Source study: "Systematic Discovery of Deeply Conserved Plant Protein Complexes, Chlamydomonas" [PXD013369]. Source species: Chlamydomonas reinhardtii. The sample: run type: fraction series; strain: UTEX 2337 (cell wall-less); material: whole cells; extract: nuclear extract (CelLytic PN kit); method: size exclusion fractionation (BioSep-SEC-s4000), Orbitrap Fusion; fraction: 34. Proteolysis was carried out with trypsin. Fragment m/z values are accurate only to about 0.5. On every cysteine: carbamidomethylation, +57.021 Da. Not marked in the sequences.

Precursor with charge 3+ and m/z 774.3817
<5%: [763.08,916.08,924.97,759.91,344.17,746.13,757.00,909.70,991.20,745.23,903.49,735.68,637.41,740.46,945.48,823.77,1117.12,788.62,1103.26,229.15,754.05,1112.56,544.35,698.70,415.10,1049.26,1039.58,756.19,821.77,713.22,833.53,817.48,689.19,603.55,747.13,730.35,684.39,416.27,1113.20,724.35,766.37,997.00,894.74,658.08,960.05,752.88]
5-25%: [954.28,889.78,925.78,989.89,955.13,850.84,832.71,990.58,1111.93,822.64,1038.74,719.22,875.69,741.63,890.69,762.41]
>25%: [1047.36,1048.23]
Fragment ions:
- y7, 903.49
- y11^2, 637.41
- y14^2 +NLY, 832.71
- y15^2 +N, 889.78
- y16^2 +E, 954.28
- y17^2 +A, 989.89
- y18^2 +D, 1047.36
- b2 +VE, 229.15
- b3 +D, 344.17
- b5 +AE, 544.35
Suggested sequence: VEDAENNLYAAIDLVCDKIR
Certainty: 99%
Mods: only the fixed ones
Chemical formula: C99H161N27O35S
Error: -5.9 ppm
Cleavages seen: 7 of 19
Source protein: Sigma 54 modulation/S30EA ribosomal protein C-terminal domain-containing protein (CHLRE_05g237450v5, A0A2K3DSW0)
Protein's organism: Chlamydomonas reinhardtii
Precursor neutral mass: 2320.123 Da